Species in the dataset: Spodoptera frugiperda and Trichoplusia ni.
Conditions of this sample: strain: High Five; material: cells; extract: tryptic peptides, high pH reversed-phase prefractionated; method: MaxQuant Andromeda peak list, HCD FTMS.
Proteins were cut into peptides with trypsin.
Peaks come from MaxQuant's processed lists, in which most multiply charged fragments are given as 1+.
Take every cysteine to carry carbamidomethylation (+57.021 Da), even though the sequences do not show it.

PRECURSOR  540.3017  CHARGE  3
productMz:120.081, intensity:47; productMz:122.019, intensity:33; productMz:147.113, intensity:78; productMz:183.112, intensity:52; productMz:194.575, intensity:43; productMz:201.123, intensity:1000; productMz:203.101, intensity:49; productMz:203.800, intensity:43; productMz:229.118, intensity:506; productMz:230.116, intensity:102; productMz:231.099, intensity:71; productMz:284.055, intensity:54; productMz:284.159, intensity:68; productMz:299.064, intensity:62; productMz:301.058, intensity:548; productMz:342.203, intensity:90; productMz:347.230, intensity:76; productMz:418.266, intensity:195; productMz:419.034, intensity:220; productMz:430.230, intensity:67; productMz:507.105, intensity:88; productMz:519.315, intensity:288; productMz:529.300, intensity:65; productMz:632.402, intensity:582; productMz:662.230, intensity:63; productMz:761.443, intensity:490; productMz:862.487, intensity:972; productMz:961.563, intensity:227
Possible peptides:
#1 DLLSTQVTELTATVK (0.99)
Calculated mass: 1617.8825 Da | From protein: Nucleoprotein TPR (LOC113495827, A0A7E5VQQ7) | Location: 1304-1318 | Species: Trichoplusia ni | Stretches of unproven order: D1-L2, S4-Q6, T13-V14
Explained peaks:
y1: 147.113
y3: 347.230
y4: 418.266
y5: 519.315
y6: 632.402
y7: 761.443
y8: 862.487
y9: 961.563
b2: 229.118
b3: 342.203
a2: 201.123
internal TE-CO: 203.101
internal TQ: 230.116
internal TE: 231.099
internal LSTQ: 430.230